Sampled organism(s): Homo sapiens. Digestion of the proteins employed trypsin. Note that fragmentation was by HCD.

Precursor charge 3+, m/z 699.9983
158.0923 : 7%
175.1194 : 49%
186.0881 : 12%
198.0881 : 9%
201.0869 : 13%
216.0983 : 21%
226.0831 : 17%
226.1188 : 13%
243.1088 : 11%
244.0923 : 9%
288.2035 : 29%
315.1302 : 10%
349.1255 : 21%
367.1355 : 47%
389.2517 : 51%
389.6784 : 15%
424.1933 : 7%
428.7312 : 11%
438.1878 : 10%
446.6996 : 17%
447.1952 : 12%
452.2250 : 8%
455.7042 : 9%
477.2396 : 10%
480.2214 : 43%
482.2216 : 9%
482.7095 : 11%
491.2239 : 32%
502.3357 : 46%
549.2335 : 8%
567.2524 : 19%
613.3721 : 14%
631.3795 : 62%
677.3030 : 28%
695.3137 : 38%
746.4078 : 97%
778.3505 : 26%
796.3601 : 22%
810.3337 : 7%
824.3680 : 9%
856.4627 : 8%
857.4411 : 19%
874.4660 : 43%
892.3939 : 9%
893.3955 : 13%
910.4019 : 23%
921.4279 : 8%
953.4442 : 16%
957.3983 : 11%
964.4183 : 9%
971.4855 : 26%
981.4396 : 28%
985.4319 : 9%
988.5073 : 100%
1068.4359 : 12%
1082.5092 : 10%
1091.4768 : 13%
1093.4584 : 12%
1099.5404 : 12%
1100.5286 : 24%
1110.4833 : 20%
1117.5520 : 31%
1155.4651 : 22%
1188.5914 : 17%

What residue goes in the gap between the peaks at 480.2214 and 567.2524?
Here the gap is 87.0310, a match for serine (S) with its residue mass of 87.0320.

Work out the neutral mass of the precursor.
First m/z − 1.00728, then × 3: 2096.973 Da.

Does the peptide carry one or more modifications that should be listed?
No, none to report.

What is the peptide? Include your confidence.
#1 NDHISQTNAENQDELTLR 99%

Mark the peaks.
y1 175.1194
y2 288.2035
y3 389.2517
y4 502.3357
y5 631.3795
y6 746.4078
y7 874.4660
y8 988.5073
y9 1117.5520
y10 1188.5914
b3 367.1355
b4 480.2214
b5 567.2524
b6 695.3137
b7 796.3601
b8 910.4019
b8 2+ 455.7042
b9 981.4396
b9 2+ 491.2239
b10 1110.4833
y1-NH3 158.0923
y5-H2O 613.3721
y7-NH3 857.4411
y7-H2O 2+ 428.7312
y8-NH3 971.4855
y9-H2O 1099.5404
y9-NH3 1100.5286
b3-H2O 349.1255
b6-H2O 677.3030
b7-H2O 778.3505
b7-H2O 2+ 389.6784
b8-H2O 892.3939
b8-H2O 2+ 446.6996
b8-NH3 2+ 447.1952
b9-NH3 964.4183
b9-H2O 2+ 482.2216
b9-NH3 2+ 482.7095
b10-NH3 1093.4584
a4 452.2250
a9 953.4442
internal NA 186.0881
internal SQ-H2O 198.0881
internal AE 201.0869
internal SQ 216.0983
internal EN-H2O 226.0831
internal NQ 243.1088
internal EN 244.0923
internal NAE 315.1302

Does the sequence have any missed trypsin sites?
None.

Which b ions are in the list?
b3, b4, b5, b6, b7, b8, b9 and b10.

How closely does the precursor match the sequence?
Error in ppm: +0.4 (calculated m/z 699.9980).

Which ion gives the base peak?
That peak, m/z 988.5073, is y8: the last 8 residues (NQDELTLR), charge 1+.